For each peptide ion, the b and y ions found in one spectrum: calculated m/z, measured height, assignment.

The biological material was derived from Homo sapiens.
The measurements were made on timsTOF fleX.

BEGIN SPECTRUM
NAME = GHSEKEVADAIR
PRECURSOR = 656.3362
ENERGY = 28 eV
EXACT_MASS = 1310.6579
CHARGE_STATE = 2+
282.120, 79% = b3; 539.257, 91% = b5; 545.304, 22% = y5; 644.373, 66% = y6; 668.300, 61% = b6;
767.368, 74% = b7; 773.415, 100% = y7; 901.510, 59% = y8; 1030.553, 72% = y9; 1117.585, 30% = y10;
1137.553, 39% = b11
END SPECTRUM

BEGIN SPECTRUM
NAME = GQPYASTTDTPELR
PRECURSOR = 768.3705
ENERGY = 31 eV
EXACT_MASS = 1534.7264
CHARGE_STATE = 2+
514.298, 33% = y4; 604.273, 55% = b6; 615.346, 78% = y5; 730.373, 56% = y6; 932.468, 38% = y8;
1019.500, 83% = y9; 1022.443, 58% = b10; 1090.537, 12% = y10; 1253.601, 54% = y11; 1350.654, 100% = y12
END SPECTRUM

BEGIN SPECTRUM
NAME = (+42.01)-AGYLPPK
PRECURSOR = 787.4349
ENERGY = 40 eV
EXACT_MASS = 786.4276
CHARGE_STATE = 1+
244.166, 80% = y2; 334.140, 36% = b3; 341.218, 100% = y3; 447.224, 51% = b4; 454.302, 40% = y4;
544.277, 79% = b5; 617.366, 30% = y5; 674.387, 40% = y6
END SPECTRUM

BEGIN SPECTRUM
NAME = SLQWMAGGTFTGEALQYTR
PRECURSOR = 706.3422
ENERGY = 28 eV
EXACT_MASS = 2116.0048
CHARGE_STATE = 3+
284.148, 53% = y4++; 329.182, 39% = b3; 439.230, 49% = y3; 469.241, 20% = y8++; 515.261, 50% = b4;
519.764, 65% = y9++; 567.289, 44% = y4; 593.299, 13% = y10++; 643.822, 18% = y11++; 646.302, 49% = b5;
672.333, 57% = y12++; 680.373, 51% = y5; 700.844, 67% = y13++; 717.339, 43% = b6; 736.362, 50% = y14++;
751.410, 100% = y6; 801.883, 58% = y15++; 831.382, 38% = b8; 880.452, 42% = y7; 894.922, 70% = y16++;
932.429, 46% = b9; 937.474, 42% = y8; 958.952, 34% = y17++; 1038.521, 39% = y9; 1079.498, 18% = b10;
1185.590, 40% = y10; 1343.659, 22% = y12; 1437.647, 6% = b14
END SPECTRUM

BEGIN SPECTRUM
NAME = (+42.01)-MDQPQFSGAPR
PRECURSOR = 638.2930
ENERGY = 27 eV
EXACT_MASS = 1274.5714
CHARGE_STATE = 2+
272.172, 44% = y2; 289.085, 69% = b2; 400.230, 53% = y4; 417.144, 53% = b3; 487.262, 52% = y5;
634.331, 100% = y6; 789.324, 35% = b6; 859.442, 71% = y8
END SPECTRUM

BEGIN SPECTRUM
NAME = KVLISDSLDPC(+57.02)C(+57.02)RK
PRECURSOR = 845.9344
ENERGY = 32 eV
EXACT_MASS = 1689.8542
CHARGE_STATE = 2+
341.255, 19% = b3; 623.275, 45% = y4; 656.398, 100% = b6; 720.328, 99% = y5; 971.541, 34% = b9
END SPECTRUM

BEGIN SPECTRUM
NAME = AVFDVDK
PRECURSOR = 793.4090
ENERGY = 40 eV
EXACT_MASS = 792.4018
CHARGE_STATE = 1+
262.140, 77% = y2; 361.208, 76% = y3; 433.208, 100% = b4; 476.235, 70% = y4; 532.277, 61% = b5;
623.304, 62% = y5; 647.304, 23% = b6
END SPECTRUM

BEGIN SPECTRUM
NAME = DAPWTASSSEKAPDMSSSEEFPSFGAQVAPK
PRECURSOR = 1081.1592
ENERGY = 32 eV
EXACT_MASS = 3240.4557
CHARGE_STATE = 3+
501.274, 100% = y10++; 817.457, 36% = y8; 904.489, 48% = y9; 1001.541, 42% = y10; 1120.968, 56% = b21++;
1213.010, 53% = b23++; 1277.652, 57% = y12; 1286.545, 53% = b24++; 1300.595, 66% = y25++; 1328.612, 8% = b13
END SPECTRUM

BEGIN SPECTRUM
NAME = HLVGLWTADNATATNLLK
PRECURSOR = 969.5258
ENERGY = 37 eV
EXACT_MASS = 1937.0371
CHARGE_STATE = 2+
520.324, 69% = b5; 659.409, 64% = y6; 706.404, 55% = b6; 807.451, 48% = b7; 945.536, 100% = y9;
993.515, 37% = b9; 1131.600, 31% = y11; 1232.648, 65% = y12; 1531.812, 22% = y14; 1687.901, 28% = y16
END SPECTRUM